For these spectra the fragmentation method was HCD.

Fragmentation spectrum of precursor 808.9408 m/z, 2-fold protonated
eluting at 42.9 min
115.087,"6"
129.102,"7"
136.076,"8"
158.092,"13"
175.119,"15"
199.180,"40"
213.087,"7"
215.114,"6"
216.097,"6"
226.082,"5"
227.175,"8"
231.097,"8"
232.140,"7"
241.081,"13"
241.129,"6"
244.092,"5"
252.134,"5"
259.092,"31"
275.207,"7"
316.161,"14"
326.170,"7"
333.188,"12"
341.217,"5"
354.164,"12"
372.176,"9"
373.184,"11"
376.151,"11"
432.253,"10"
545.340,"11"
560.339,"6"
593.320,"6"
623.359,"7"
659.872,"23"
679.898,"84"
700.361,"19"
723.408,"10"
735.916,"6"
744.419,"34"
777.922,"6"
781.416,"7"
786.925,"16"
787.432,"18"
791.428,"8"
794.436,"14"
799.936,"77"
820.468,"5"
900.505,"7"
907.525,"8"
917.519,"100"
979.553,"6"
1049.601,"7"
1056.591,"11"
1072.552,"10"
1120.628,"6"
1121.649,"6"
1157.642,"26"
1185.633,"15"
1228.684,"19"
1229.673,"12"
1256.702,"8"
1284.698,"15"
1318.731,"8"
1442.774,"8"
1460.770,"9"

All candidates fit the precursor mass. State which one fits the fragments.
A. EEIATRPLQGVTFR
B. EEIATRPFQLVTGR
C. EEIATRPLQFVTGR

Answer: B

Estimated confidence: 0.99
Labelled peaks:
- 175.119: y1
- 232.140: y2
- 333.188: y3
- 432.253: y4
- 545.340: y5
- 820.468: y7
- 917.519: y8
- 623.359: y11^2
- 679.898: y12^2
- 744.419: y13^2
- 259.092: b2
- 372.176: b3
- 700.361: b6
- 1072.552: b9
- 1185.633: b10
- 593.320: b10^2
- 1284.698: b11
- 1442.774: b13
- 158.092: y1-NH3
- 215.114: y2-NH3
- 316.161: y3-NH3
- 1056.591: y9-NH3
- 1157.642: y10-NH3
- 1228.684: y11-NH3
- 241.081: b2-H2O
- 354.164: b3-H2O
- 231.097: a2
- 1256.702: a11
- 799.936: precursor-H2O^2
- 341.217: int(QLV)
- 373.184: int(PFQ)